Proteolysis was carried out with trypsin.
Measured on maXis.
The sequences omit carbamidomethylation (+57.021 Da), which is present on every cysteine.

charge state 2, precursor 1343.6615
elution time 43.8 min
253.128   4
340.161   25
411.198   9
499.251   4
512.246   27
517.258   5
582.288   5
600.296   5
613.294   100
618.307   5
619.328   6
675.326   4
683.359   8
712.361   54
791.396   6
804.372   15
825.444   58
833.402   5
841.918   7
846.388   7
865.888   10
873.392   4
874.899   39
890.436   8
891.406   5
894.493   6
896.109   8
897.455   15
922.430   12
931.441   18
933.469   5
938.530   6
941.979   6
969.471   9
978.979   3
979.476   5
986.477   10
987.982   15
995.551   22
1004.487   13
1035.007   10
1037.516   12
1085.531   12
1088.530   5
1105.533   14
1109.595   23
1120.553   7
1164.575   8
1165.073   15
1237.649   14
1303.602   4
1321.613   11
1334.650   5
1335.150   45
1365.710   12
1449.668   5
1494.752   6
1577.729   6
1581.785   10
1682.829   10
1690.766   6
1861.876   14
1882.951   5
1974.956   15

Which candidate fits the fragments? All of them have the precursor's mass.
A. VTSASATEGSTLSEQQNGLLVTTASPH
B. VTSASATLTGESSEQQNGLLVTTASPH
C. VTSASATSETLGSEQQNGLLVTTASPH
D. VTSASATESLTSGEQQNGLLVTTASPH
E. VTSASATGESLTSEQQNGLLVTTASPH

Option: E; peptide: VTSASATGESLTSEQQNGLLVTTASPH. Matched b and y fragment ions: 31 for A, 27 for B, 27 for C, 24 for D and 35 for E.

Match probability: 0.99
Fragment assignments:
  253.128 y2
  340.161 y3
  411.198 y4
  499.251 b6-18
  512.246 y5
  517.258 b6
  600.296 b7-18
  613.294 y6
  618.307 b7
  675.326 b8
  683.359 y13^2+
  712.361 y7
  791.396 y15^2+
  804.372 b9
  825.444 y8
  833.402 y16-17^2+
  841.918 y16^2+
  873.392 b10-18
  891.406 b10
  933.469 y18-17^2+
  938.530 y9
  941.979 y18^2+
  986.477 b11-18
  995.551 y10
  1004.487 b11
  1035.007 y20^2+
  1085.531 y21^2+
  1105.533 b12
  1109.595 y11
  1164.575 y23^2+
  1165.073 y23^2+ iso1
  1237.649 y12
  1303.602 b14-18
  1321.613 b14
  1334.650 precursor-18^2+
  1335.150 precursor-17^2+
  1365.710 y13
  1449.668 b15
  1494.752 y14
  1577.729 b16
  1581.785 y15
  1682.829 y16
  1861.876 b19
  1882.951 y18
  1974.956 b20